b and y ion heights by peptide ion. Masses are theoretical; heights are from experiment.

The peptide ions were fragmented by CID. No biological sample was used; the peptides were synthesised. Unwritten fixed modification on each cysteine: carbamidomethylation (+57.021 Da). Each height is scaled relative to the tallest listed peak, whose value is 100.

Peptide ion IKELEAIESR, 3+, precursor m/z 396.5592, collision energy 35
[121.597, 0.1] b2++
[131.579, 0.3] y2++
[175.119, 9.4] y1
[196.100, 2.9] y3++
[242.186, 5.8] b2
[242.660, 5.8] b4++
[262.151, 100.0] y2
[288.161, 31.8] y5++
[307.181, 18.2] b5++
[342.700, 28.0] b6++
[371.229, 3.2] b3
[391.194, 52.5] y3
[399.242, 4.5] b7++
[409.224, 1.7] y7++
[463.763, 9.4] b8++
[473.746, 2.7] y8++
[484.313, 7.3] b4
[504.278, 40.5] y4
[507.279, 1.1] b9++
[537.793, 13.6] y9++
[575.315, 28.4] y5
[613.356, 26.5] b5
[684.393, 63.7] b6
[704.357, 0.5] y6
[797.477, 5.3] b7
[817.441, 0.1] y7
[926.519, 0.1] b8
[946.484, 0.1] y8

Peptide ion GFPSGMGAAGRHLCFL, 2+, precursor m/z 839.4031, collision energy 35
[279.170, 1.1] y2
[302.150, 0.4] b3
[389.182, 0.7] b4
[439.201, 4.8] y3
[446.203, 1.9] b5
[487.255, 0.8] y8++
[495.235, 1.1] b11++
[551.285, 1.5] y10++
[552.285, 3.5] y4
[577.244, 6.0] b6
[616.805, 2.9] y11++
[620.306, 4.7] b13++
[634.265, 1.3] b7
[645.316, 5.1] y12++
[688.832, 4.1] y13++
[689.344, 5.3] y5
[700.322, 29.6] b14++
[705.302, 8.4] b8
[737.358, 100.0] y14++
[773.856, 26.0] b15++
[776.340, 4.1] b9
[810.892, 30.5] y15++
[833.361, 0.4] b10
[845.445, 1.3] y6
[902.466, 10.0] y7
[973.504, 8.5] y8
[989.462, 4.1] b11
[1044.541, 2.5] y9
[1101.562, 11.3] y10
[1126.521, 6.1] b12
[1232.603, 2.0] y11
[1239.605, 11.6] b13
[1289.624, 3.5] y12
[1376.656, 2.1] y13
[1399.636, 1.3] b14
[1473.709, 1.7] y14
[1546.704, 0.1] b15

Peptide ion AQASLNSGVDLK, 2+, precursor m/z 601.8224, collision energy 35
[200.103, 24.2] b2
[260.197, 12.2] y2
[271.140, 15.9] b3
[358.172, 4.9] b4
[375.224, 23.9] y3
[471.256, 9.6] b5
[474.292, 3.2] y4
[502.275, 3.9] y10++
[531.314, 10.4] y5
[566.304, 6.9] y11++
[585.299, 8.5] b6
[618.346, 13.9] y6
[672.331, 2.7] b7
[729.353, 1.4] b8
[732.389, 33.9] y7
[828.421, 8.3] b9
[845.473, 19.6] y8
[932.505, 50.3] y9
[943.448, 17.2] b10
[1003.542, 100.0] y10
[1056.532, 7.4] b11

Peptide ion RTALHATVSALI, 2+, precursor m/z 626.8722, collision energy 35
[245.186, 3.1] y2
[258.156, 0.6] b2
[316.223, 0.4] y3
[325.690, 1.6] b6++
[329.193, 0.4] b3
[376.214, 6.5] b7++
[403.255, 4.4] y4
[406.237, 0.1] y8++
[425.748, 17.9] b8++
[442.277, 4.0] b4
[469.264, 17.2] b9++
[498.298, 0.6] y10++
[502.324, 1.2] y5
[504.783, 70.7] b10++
[561.325, 100.0] b11++
[579.336, 8.1] b5
[603.371, 3.1] y6
[650.373, 8.0] b6
[674.408, 1.0] y7
[751.421, 5.6] b7
[811.467, 2.3] y8
[850.489, 14.3] b8
[924.551, 0.4] y9
[937.521, 2.4] b9
[995.588, 0.2] y10
[1008.559, 10.5] b10
[1096.636, 0.1] y11
[1121.643, 1.3] b11

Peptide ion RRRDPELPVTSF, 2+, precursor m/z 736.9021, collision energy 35
[253.118, 6.3] y2
[313.210, 22.3] b2
[354.166, 6.5] y3
[405.720, 5.9] b6++
[453.234, 12.6] y4
[462.262, 5.3] b7++
[469.311, 25.2] b3
[550.287, 41.4] y5
[560.323, 6.3] b9++
[584.338, 60.6] b4
[654.363, 84.9] b11++
[658.852, 14.1] y11++
[663.371, 49.2] y6
[681.390, 8.3] b5
[810.433, 10.3] b6
[889.467, 100.0] y8
[923.517, 5.9] b7
[1004.494, 14.5] y9
[1020.570, 2.0] b8
[1160.595, 7.7] y10
[1220.686, 0.7] b10
[1307.718, 1.3] b11
[1316.696, 1.9] y11

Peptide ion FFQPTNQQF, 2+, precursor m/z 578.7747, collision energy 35
[166.086, 8.8] y1
[294.145, 7.4] y2
[295.144, 9.8] b2
[422.203, 14.7] y3
[423.203, 70.1] b3
[520.255, 4.7] b4
[536.246, 14.6] y4
[621.303, 14.5] b5
[637.294, 2.9] y5
[734.347, 100.0] y6
[735.346, 44.9] b6
[862.405, 4.4] y7
[863.405, 15.4] b7
[991.463, 49.4] b8
[1009.474, 0.9] y8

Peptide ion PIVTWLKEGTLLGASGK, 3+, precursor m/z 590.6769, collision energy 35
[204.134, 0.7] y2
[211.144, 9.4] b2
[266.658, 0.4] y6++
[291.166, 0.8] y3
[310.213, 5.2] b3
[323.200, 0.3] y7++
[362.203, 1.1] y4
[402.235, 0.2] y9++
[411.260, 2.9] b4
[419.225, 14.5] y5
[466.756, 0.5] y10++
[484.284, 1.5] b8++
[512.795, 2.3] b9++
[530.803, 2.8] y11++
[532.309, 9.7] y6
[563.319, 4.7] b10++
[597.340, 2.1] b5
[619.861, 1.1] b11++
[645.393, 3.5] y7
[676.403, 3.5] b12++
[680.385, 11.2] y13++
[704.914, 1.4] b13++
[710.424, 9.1] b6
[730.909, 29.0] y14++
[740.432, 0.4] b14++
[746.441, 2.0] y8
[780.443, 100.0] y15++
[803.462, 5.3] y9
[812.459, 1.3] b16++
[836.985, 12.1] y16++
[932.505, 5.2] y10
[967.561, 0.4] b8
[1024.583, 0.4] b9
[1060.600, 1.6] y11
[1125.630, 0.4] b10
[1173.684, 0.7] y12
[1238.714, 0.4] b11
[1351.798, 0.1] b12
[1460.811, 0.1] y14

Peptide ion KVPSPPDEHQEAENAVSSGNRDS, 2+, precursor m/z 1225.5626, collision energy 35
[377.178, 0.3] y3
[412.255, 1.1] b4
[491.221, 0.3] y4
[509.308, 0.3] b5
[548.242, 1.6] y5
[568.252, 0.2] y11++
[635.274, 3.7] y6
[658.318, 0.1] b12++
[668.292, 0.6] y13++
[721.388, 9.9] b7
[722.306, 16.7] y7
[732.321, 0.3] y14++
[800.851, 1.0] y15++
[815.379, 0.4] b15++
[821.375, 3.8] y8
[850.430, 2.8] b8
[865.372, 2.5] y16++
[892.412, 4.4] y9
[908.429, 0.4] b17++
[922.886, 1.4] y17++
[951.945, 0.1] b18++
[971.412, 3.2] y18++
[980.456, 0.3] b19++
[987.489, 2.6] b9
[1006.455, 12.8] y10
[1019.938, 98.8] y19++
[1037.477, 0.8] b20++
[1063.454, 4.9] y20++
[1111.981, 100.0] y21++
[1115.528, 5.1] b21++
[1115.548, 5.1] b10
[1135.497, 4.2] y11
[1161.515, 20.0] y22++
[1173.041, 50.7] b22++
[1206.535, 8.7] y12
[1244.591, 3.7] b11
[1315.628, 2.1] b12
[1335.577, 6.2] y13
[1444.670, 6.5] b13
[1463.636, 5.2] y14
[1558.713, 1.8] b14
[1600.695, 11.0] y15
[1629.750, 2.0] b15
[1728.819, 4.5] b16
[1729.737, 25.3] y16
[1815.851, 1.1] b17
[1844.764, 1.0] y17
[1902.883, 0.6] b18
[1941.817, 3.6] y18
[1959.904, 0.5] b19

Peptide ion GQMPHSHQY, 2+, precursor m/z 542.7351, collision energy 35
[182.081, 1.4] y1
[186.087, 34.1] b2
[276.123, 0.1] b5++
[310.140, 7.6] y2
[317.128, 15.5] b3
[336.148, 15.8] y5++
[384.675, 11.6] y6++
[388.169, 1.6] b7++
[414.181, 3.0] b4
[447.199, 5.4] y3
[450.195, 32.4] y7++
[452.198, 68.3] b8++
[514.224, 0.6] y8++
[534.231, 76.1] y4
[551.240, 4.8] b5
[638.271, 4.2] b6
[671.290, 7.8] y5
[768.342, 100.0] y6
[775.330, 24.4] b7
[899.383, 25.5] y7
[903.389, 1.4] b8

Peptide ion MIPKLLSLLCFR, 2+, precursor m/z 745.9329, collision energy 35
[245.132, 0.5] b2
[322.187, 1.3] y2
[342.185, 0.1] b3
[348.727, 0.1] b6++
[392.243, 0.1] b7++
[398.213, 0.2] y6++
[470.280, 0.4] b4
[482.218, 4.8] y3
[505.328, 0.1] b9++
[511.297, 1.0] y8++
[575.344, 1.8] y9++
[583.364, 3.0] b5
[585.343, 0.6] b10++
[595.302, 6.0] y4
[623.871, 100.0] y10++
[658.877, 0.9] b11++
[680.413, 1.4] y11++
[696.448, 3.3] b6
[708.386, 3.9] y5
[783.480, 0.6] b7
[795.418, 10.7] y6
[896.564, 1.3] b8
[908.502, 10.7] y7
[1009.648, 1.5] b9
[1021.586, 11.9] y8
[1149.681, 0.9] y9
[1169.678, 0.5] b10
[1246.734, 6.3] y10
[1316.747, 0.9] b11
[1359.818, 0.1] y11

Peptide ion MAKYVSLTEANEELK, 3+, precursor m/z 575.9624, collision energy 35
[166.094, 0.1] b3++
[195.123, 0.6] y3++
[203.085, 5.0] b2
[260.197, 15.3] y2
[297.159, 1.8] b5++
[316.666, 1.6] y5++
[331.180, 11.6] b3
[340.675, 2.9] b6++
[352.185, 3.7] y6++
[389.239, 17.6] y3
[397.217, 18.1] b7++
[416.706, 9.5] y7++
[447.741, 27.3] b8++
[467.230, 60.3] y8++
[494.243, 11.9] b4
[512.263, 37.2] b9++
[518.282, 13.5] y4
[523.772, 26.5] y9++
[547.781, 48.3] b10++
[567.288, 29.3] y10++
[593.312, 19.7] b5
[604.803, 8.9] b11++
[632.325, 56.3] y5
[669.324, 12.6] b12++
[680.344, 13.7] b6
[698.354, 2.3] y12++
[703.362, 100.0] y6
[733.845, 9.5] b13++
[762.401, 17.2] y13++
[793.428, 46.9] b7
[797.920, 26.1] y14++
[832.405, 60.1] y7
[894.475, 16.3] b8
[933.452, 31.6] y8
[1023.518, 2.4] b9
[1046.536, 1.2] y9
[1094.555, 0.5] b10
[1133.568, 0.4] y10
[1208.598, 0.1] b11
[1232.637, 0.3] y11
[1337.641, 0.1] b12

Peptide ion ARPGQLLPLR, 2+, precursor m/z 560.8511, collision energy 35
[175.119, 10.7] y1
[228.146, 18.9] b2
[288.203, 2.3] y2
[306.216, 0.8] y5++
[312.185, 1.8] b6++
[325.198, 4.5] b3
[370.245, 1.2] y6++
[382.220, 4.2] b4
[385.256, 15.9] y3
[417.253, 6.9] b8++
[447.282, 29.3] y8++
[498.340, 13.5] y4
[510.278, 5.9] b5
[525.333, 9.7] y9++
[611.424, 10.2] y5
[623.362, 9.6] b6
[736.446, 41.5] b7
[739.482, 5.3] y6
[796.504, 7.4] y7
[833.499, 2.0] b8
[893.557, 100.0] y8
[946.583, 30.5] b9
[1049.658, 0.1] y9

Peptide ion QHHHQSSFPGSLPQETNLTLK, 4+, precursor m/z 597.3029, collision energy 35
[181.126, 0.1] y3++
[202.095, 0.1] b3++
[260.197, 1.4] y2
[266.125, 0.5] b2
[345.213, 0.4] y6++
[361.245, 2.7] y3
[378.170, 1.1] b6++
[403.184, 0.3] b3
[409.735, 0.8] y7++
[410.851, 2.2] b11+++
[421.686, 0.4] b7++
[448.546, 2.2] b12+++
[473.764, 0.8] y8++
[474.329, 1.8] y4
[480.897, 1.7] b13+++
[495.220, 1.8] b8++
[522.290, 83.8] y9++
[540.243, 1.3] b4
[543.747, 0.4] b9++
[572.258, 3.2] b10++
[578.832, 8.4] y10++
[588.372, 9.0] y5
[615.774, 15.1] b11++
[622.348, 0.5] y11++
[638.294, 2.6] b17+++
[668.301, 0.6] b5
[672.316, 100.0] b12++
[675.989, 8.6] b18+++
[689.419, 9.3] y6
[699.385, 0.9] y13++
[707.696, 0.5] y19+++
[709.672, 5.4] b19+++
[720.842, 0.7] b13++
[747.366, 5.8] b20+++
[753.382, 0.1] y20+++
[755.333, 0.4] b6
[772.920, 1.3] y14++
[784.871, 3.8] b14++
[816.436, 0.5] y15++
[818.462, 7.4] y7
[842.365, 0.2] b7
[849.393, 0.8] b15++
[859.952, 0.1] y16++
[899.916, 0.1] b16++
[923.981, 0.2] y17++
[946.520, 3.5] y8
[956.938, 0.3] b17++
[989.434, 1.2] b8
[992.510, 0.1] y18++
[1013.480, 0.1] b18++
[1043.573, 8.9] y9
[1064.004, 0.1] b19++
[1086.486, 0.1] b9
[1120.546, 0.1] b20++
[1143.508, 0.1] b10
[1631.864, 0.1] y15

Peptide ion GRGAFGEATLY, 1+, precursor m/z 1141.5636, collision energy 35
[342.188, 1.5] b4
[396.213, 1.5] y3
[467.250, 1.8] y4
[489.257, 9.3] b5
[546.278, 14.1] b6
[596.293, 1.1] y5
[653.314, 0.8] y6
[675.321, 100.0] b7
[746.358, 13.3] b8
[800.383, 1.7] y7
[847.406, 23.0] b9
[871.420, 4.1] y8
[928.441, 1.8] y9
[960.490, 80.1] b10
[1084.542, 5.8] y10